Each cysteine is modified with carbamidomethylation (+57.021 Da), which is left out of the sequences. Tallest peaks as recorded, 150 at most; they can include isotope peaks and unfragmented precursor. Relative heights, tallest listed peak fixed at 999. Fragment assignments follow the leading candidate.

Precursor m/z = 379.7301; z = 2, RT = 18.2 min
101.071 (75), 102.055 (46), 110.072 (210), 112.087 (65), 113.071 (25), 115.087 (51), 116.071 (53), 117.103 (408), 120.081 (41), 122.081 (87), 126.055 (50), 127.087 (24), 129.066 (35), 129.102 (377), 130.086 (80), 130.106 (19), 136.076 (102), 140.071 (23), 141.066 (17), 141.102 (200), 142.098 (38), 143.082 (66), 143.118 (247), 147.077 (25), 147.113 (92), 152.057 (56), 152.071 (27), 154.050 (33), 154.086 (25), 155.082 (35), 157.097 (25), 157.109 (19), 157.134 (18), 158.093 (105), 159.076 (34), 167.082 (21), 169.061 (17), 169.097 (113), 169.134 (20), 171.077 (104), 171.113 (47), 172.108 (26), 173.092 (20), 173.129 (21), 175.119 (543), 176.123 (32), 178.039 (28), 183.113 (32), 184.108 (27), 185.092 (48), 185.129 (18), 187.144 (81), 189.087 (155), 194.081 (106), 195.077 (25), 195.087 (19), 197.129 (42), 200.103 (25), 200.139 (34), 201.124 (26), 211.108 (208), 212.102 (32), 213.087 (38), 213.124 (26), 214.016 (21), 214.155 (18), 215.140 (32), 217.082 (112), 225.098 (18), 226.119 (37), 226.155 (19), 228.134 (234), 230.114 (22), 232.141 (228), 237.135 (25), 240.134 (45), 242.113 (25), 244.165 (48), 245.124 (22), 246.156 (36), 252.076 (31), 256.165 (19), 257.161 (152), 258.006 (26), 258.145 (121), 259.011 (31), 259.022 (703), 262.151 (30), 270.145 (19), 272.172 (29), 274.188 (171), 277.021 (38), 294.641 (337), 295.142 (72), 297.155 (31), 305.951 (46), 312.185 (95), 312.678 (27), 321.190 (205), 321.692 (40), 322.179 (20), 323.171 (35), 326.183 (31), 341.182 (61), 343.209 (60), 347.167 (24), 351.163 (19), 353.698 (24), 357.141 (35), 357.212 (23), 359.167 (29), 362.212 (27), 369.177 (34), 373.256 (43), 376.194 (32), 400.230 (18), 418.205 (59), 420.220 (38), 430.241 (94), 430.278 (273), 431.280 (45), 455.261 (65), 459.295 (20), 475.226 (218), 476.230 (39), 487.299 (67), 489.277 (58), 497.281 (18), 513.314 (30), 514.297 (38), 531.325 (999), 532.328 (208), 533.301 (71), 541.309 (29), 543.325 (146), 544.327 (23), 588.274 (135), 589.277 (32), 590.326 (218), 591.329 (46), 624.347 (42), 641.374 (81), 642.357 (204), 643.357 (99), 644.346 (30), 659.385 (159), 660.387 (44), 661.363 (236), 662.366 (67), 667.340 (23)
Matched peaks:
m/z 175.119: y1+
m/z 274.188: y2+
m/z 373.256: y3+
m/z 430.278: y4+
m/z 531.325: y5+
m/z 659.385: y6+
m/z 228.134: b2+
m/z 157.109: y1-H2O+
m/z 158.093: y1-NH3+
m/z 257.161: y2-NH3+
m/z 513.314: y5-H2O+
m/z 514.297: y5-NH3+
m/z 641.374: y6-H2O+
m/z 642.357: y6-NH3+
m/z 321.190: y6-H2O++
m/z 211.108: b2-NH3+
m/z 369.177: b4-NH3+
m/z 200.139: a2+
m/z 240.134: int(TGV-H2O)
m/z 256.165: int(GVV)
m/z 258.145: int(TGV)
m/z 357.212: int(TGVV)
m/z 101.071: Imm-Q
m/z 112.087: Imm-R-NH3
m/z 176.123: y1+ iso1
m/z 321.692: y6-H2O++ iso1
m/z 431.280: y4+ iso1
m/z 532.328: y5+ iso1
m/z 643.357: y6-NH3+ iso1
m/z 660.387: y6+ iso1
ID: VQTGVVR (prob. 0.99)
Modifications: none; Matched intensity: 35%; Bonds covered: 6 of 6; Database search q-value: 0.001

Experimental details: organism=Macrostomum lignano. Conditions of this sample: strain: DV1. The protein sample was treated with trypsin for digestion. Tandem mass spectra were obtained on Q Exactive by means of HCD fragmentation.